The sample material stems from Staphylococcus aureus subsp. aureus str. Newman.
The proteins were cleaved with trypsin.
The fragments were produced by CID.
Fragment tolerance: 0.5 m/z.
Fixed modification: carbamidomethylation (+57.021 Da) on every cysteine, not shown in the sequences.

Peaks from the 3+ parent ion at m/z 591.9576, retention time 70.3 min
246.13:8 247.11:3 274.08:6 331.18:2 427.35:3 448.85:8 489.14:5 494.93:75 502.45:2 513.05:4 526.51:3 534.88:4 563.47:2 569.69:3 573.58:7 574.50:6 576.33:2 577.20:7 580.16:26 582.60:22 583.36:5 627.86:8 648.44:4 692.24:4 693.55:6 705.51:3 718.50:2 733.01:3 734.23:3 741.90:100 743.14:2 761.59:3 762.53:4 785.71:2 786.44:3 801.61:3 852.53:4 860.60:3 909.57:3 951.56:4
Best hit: QYPMTQEGFEK(+8)LER(+10) (99%)
Mods: a heavy SILAC label on K11 and a heavy SILAC label on R14 | Monoisotopic mass: 1772.8522 Da | Precursor error: -0.7 ppm | Explained intensity: 57% | Bond coverage: 6 of 13 | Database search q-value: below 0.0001 | Protein match: Transcription elongation factor GreA (greA, A6QHF1) | Measured neutral mass: 1772.851 Da | Residues whose order the peaks leave open: Q1-Y2, T5-E7, G8-E10, L12-R14
Marked peaks: b2-H2O+ at 274.08, y3+ at 427.35, y7++ at 448.85, y12+++ at 494.93, y4+ at 563.47, y10++ at 627.86, y11++ at 693.55, y12++ at 741.90